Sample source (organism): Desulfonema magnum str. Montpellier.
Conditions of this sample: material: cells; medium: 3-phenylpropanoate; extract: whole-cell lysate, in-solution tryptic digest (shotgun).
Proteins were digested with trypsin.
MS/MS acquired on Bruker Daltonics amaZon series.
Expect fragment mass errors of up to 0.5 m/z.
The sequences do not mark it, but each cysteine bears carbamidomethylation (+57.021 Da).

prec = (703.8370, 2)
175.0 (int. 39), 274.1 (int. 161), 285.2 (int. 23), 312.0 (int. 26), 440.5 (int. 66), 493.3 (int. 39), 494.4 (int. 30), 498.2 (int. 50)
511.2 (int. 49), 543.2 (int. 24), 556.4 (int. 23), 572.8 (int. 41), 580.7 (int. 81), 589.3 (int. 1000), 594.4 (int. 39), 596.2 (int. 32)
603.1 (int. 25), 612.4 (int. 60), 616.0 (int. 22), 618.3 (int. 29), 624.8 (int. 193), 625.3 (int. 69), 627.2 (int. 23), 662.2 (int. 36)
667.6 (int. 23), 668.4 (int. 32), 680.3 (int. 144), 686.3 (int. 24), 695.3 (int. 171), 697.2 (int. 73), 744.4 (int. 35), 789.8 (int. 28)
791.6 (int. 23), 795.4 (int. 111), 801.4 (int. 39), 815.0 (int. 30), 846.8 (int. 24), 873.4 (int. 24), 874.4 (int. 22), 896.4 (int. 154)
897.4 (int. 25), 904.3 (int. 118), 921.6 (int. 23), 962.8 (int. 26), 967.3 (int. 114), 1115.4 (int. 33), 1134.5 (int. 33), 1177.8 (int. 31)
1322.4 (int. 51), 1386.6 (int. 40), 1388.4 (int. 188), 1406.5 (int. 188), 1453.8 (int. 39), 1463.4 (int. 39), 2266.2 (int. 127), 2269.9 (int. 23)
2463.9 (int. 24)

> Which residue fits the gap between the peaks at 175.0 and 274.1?
They sit 99.1 apart, and that matches valine (V) (residue mass 99.1).

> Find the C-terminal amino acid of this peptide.
Arginine, R.

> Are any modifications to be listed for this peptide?
The answer is no.

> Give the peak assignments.
175.0 -> y1; 274.1 -> y2; 680.3 -> y5; 795.4 -> y6; 896.4 -> y7; 967.3 -> y8; 1177.8 -> y10; 589.3 -> y10++; 624.8 -> y11++; 511.2 -> b6; 612.4 -> b7; 662.2 -> y5-H2O; 616.0 -> y11-H2O++; 493.3 -> b6-H2O; 594.4 -> b7-H2O; 1115.4 -> b11-H2O; 580.7 -> y10-H2O++ or y10-NH3++; 897.4 -> y7 13C

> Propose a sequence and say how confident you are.
1. TGAPLATDCMDVR 0.99

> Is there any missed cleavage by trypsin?
There are none.

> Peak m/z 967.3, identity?
Assignment for m/z 967.3: y8, i.e. the last 8 residues (ATDCMDVR), charge 1+.

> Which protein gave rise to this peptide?
Electron transfer flavoprotein, subunit alpha (etfA2, A0A975GQH6), residues 111 to 123.

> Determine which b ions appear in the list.
b6 and b7.